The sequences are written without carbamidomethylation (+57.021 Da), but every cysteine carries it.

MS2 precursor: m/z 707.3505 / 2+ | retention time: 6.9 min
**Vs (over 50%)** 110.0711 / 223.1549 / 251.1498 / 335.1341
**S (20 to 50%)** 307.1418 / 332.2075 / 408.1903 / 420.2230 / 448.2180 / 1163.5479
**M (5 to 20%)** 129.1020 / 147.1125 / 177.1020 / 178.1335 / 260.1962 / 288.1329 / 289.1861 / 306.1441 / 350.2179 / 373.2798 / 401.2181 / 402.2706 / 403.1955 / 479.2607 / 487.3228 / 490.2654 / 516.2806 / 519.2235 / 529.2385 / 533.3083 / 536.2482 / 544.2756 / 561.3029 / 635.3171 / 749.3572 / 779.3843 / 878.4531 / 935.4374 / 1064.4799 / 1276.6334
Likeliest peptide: HIVEWNVQTCK
Confidence: 0.99
Theoretical neutral mass: 1412.6871 Da
Mass error: -0.4 ppm
Share of listed intensity explained: 59%
Bond coverage: 10 of 10
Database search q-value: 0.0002
Matched peaks:
223.1549,a2
251.1498,b2
110.0711,imm H
1163.5479,y9
307.1418,y2
332.2075,b3-H2O
408.1903,y3
536.2482,y4
935.4374,y7
1064.4799,y8
779.3843,b6
147.1125,y1
479.2607,b4
519.2235,y4-NH3
1276.6334,y10
635.3171,y5
749.3572,y6
529.2385,internal VEWN
878.4531,b7
350.2179,b3
129.1020,y1-H2O

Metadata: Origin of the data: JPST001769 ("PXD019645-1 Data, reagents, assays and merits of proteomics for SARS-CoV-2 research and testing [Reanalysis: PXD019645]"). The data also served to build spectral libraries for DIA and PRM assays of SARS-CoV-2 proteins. The peptides result from digestion with trypsin. Measurements were performed with Orbitrap Fusion Lumos as the instrument.